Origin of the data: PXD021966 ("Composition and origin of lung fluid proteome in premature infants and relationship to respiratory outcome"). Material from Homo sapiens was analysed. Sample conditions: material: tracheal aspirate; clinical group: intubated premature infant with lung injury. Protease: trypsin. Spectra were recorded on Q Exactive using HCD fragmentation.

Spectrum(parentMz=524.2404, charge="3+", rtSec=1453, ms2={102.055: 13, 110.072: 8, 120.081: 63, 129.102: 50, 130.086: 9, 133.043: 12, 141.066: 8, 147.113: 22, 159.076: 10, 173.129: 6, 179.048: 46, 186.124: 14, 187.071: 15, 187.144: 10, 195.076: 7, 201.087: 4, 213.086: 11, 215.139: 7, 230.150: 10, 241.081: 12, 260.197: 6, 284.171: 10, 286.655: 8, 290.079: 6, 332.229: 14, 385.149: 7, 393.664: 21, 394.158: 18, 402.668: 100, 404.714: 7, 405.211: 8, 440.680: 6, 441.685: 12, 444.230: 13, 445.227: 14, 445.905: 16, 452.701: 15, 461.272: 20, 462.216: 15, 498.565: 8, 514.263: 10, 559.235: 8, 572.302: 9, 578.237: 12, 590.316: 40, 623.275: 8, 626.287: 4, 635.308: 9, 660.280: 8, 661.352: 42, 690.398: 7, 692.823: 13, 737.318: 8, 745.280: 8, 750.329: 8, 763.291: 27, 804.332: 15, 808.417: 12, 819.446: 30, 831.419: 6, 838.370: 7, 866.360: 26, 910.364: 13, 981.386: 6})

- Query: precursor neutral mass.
  1569.699 Da, calculated as (m/z − 1.00728) × 3.

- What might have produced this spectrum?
  1. ADDKETCFAEEGKK: near certain

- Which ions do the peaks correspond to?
  120.081 = Imm-F; 129.102 = y1-H2O; 661.352 = y6; 590.316 = y5; 763.291 = b7; 147.113 = y1; 461.272 = y4; 187.071 = b2; 462.216 = y12³⁺; 332.229 = y3; 692.823 = y12²⁺; 102.055 = Imm-E; 910.364 = b8; 808.417 = y7; 159.076 = a2; 130.086 = y1-NH3; 635.308 = y11²⁺; 572.302 = y5-H2O; 286.655 = y5-H2O²⁺; 750.329 = y13²⁺; 745.280 = b7-H2O; 660.280 = b6; 559.235 = b5; 404.714 = y7²⁺; 981.386 = b9